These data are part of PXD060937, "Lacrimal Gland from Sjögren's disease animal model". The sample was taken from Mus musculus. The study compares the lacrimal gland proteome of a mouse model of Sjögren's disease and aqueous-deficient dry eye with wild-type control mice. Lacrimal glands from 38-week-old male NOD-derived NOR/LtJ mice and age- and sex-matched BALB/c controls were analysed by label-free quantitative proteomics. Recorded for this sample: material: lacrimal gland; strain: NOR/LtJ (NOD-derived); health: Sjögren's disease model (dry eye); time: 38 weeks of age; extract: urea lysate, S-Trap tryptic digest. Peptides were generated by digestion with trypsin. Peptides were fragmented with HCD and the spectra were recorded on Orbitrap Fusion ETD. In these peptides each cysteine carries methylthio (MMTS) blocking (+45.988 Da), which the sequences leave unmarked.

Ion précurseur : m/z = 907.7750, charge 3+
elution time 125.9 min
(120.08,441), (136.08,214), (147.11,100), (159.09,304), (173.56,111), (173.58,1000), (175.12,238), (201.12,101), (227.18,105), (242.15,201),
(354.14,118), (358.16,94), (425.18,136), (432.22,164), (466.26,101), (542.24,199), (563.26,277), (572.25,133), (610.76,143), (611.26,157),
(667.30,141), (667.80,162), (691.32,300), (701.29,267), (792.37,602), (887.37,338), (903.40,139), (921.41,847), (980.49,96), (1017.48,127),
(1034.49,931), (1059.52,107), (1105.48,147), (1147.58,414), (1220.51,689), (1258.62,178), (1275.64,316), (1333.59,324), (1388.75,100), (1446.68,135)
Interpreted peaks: 175.12 y1 +R, 432.22 y3 +QE, 563.26 y4 +M, 691.32 y5 +Q, 792.37 y6 +T, 921.41 y7 +E, 1034.49 y8 +L, 1147.58 y9 +L, 1275.64 y10 +Q, 354.14 b3 +DTH, 425.18 b4 +A, 572.25 b5 +F, 701.29 b6 +E, 887.37 b7 +W, 1105.48 b9 +FA, 1220.51 b10 +D, 610.76 b10²⁺, 1333.59 b11 +L, 667.30 b11²⁺, 1446.68 b12 +L, 903.40 y7-H2O, 1017.48 y8-NH3, 1258.62 y10-NH3, 227.18 int. LL, 242.15 int. LQ, 120.08 imm(F), 159.09 imm(W), 611.26 b10²⁺ isotope, 667.80 b11²⁺ isotope
Possible sequences:
#1 DTHAFEWFADLLQLLETQMQER: secure, 99%
Molecular formula: C122H181N31O38S | Theoretical neutral mass: 2720.2905 Da | Mass error: +4.7 ppm | Intensity explained: 79% | Bonds covered: 17 of 21